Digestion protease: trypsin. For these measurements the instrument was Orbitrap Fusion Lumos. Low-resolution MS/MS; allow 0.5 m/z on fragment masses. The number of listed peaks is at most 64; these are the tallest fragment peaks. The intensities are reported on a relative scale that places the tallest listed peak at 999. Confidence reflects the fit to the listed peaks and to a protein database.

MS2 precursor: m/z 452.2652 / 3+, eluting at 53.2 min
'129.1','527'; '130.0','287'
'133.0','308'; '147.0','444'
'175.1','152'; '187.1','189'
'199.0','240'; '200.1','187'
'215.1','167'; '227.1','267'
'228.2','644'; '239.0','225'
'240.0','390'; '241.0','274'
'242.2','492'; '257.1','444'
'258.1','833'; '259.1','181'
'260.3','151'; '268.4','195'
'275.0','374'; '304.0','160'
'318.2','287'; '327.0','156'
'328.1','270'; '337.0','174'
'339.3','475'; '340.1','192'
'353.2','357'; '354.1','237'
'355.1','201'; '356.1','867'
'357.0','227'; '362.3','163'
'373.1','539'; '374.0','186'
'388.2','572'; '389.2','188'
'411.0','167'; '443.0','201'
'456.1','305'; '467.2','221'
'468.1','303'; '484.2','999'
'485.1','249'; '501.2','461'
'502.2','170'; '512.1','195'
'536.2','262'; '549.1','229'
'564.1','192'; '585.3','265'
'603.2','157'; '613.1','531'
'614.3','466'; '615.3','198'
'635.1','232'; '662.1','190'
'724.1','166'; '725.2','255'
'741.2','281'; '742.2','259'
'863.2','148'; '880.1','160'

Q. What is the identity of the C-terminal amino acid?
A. Lysine, i.e. K.

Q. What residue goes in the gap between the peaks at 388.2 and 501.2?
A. Gap: 113.0 | Match: leucine or isoleucine (L/I) | Residue mass: 113.1

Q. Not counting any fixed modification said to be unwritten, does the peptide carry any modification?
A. None.

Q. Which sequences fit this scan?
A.
1) RAQQEQLLLQK, probability 0.99

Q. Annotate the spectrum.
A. b4 or b8^2+ at 484.2, b3 at 356.1, b2 at 228.2, y3 at 388.2, b5 at 613.1, a1 or y1-H2O at 129.1, y4 at 501.2, y1 at 147.0, y2-H2O at 257.1, y2 at 275.0, b6 at 741.2, a3 at 328.1, b3 M+1 at 357.0, y3 M+1 at 389.2, y4 M+1 at 502.2

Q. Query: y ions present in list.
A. y1, y2, y3 and y4.

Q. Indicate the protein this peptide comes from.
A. PALM2-AKAP2 fusion protein (PALM2AKAP2, Q9Y2D5), residues 503 to 513.

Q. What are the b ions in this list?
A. b2, b3, b5 and b6.

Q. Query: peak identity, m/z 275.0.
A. You are looking at y2 at m/z 275.0, which corresponds to the last 2 residues (QK), charge 1+.